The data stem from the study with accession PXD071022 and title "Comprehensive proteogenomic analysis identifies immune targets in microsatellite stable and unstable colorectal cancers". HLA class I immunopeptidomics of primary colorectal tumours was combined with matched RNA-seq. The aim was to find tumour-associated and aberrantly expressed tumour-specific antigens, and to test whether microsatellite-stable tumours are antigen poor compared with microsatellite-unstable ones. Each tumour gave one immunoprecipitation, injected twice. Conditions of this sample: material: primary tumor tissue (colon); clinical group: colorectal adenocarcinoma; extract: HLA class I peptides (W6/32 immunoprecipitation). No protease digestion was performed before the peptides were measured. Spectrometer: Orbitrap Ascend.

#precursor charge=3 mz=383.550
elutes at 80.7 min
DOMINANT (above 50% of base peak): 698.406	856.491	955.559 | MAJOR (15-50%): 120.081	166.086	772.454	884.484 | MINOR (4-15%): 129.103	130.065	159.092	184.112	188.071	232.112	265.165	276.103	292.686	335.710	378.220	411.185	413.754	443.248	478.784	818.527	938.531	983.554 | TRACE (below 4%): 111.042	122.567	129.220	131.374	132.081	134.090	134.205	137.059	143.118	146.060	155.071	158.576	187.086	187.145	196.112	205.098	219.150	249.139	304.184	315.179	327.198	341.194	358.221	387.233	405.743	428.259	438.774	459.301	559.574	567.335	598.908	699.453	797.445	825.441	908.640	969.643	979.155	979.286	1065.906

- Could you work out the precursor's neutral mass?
  The calculation (m/z − 1.00728) × 3 returns 1147.628 Da.

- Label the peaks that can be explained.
  166.086 y1, 315.179 b3, 428.259 b4, 292.686 b5++, 698.406 b6, 884.484 b7, 983.554 b8, 567.335 b5-NH3, 341.194 b6-NH3++, 856.491 a7, 955.559 a8, 120.081 imm. F, 159.092 imm. W

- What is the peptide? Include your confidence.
  RSALRNWVF
Estimated confidence: 99%

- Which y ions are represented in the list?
  y1.